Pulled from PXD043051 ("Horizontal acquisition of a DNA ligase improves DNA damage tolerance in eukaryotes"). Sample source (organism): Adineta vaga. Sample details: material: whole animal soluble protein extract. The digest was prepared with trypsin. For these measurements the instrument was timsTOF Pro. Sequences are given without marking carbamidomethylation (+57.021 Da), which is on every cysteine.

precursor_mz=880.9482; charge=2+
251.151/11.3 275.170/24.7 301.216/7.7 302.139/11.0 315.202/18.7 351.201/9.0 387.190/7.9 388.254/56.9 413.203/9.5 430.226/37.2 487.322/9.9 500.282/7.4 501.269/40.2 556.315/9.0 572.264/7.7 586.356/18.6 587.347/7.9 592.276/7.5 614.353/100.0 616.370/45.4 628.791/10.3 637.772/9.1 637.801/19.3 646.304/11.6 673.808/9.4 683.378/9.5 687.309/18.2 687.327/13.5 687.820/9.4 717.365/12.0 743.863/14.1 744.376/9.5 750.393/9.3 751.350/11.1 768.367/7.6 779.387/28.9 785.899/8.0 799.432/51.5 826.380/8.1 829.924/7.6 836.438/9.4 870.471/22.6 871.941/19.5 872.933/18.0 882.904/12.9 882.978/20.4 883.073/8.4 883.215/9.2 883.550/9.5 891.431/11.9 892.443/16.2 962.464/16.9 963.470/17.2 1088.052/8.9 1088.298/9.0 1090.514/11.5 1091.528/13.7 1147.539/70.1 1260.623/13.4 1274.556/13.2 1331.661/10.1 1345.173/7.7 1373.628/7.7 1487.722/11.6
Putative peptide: KVSDAIGQACDEVIAGK
P(correct): 0.99
Calculated mass: 1759.8774 Da
Precursor mass error: +2.5 ppm
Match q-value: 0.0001
Precursor neutral mass: 1759.882 Da
Order not shown by the fragments: K1-S3, C10-D11, G16-K17
Annotation:
b6 614.353
y11 1147.539
y4 388.254
b8 799.432
y6 616.370
b5 501.269
b4 430.226
b15++ 779.387
y3 275.170
b9 870.471
precursor-H2O++ 871.941
b3 315.202
a6 586.356
y9 isotope 963.470
y9 962.464
b14++ 743.863
b13++ 687.327
y12 1260.623
b12 1274.556
y8 891.431
y10 1090.514
b12-H2O++ 628.791
y13 1331.661
y5 487.322
b4-NH3 413.203
internal SDAI 387.190
b13 1373.628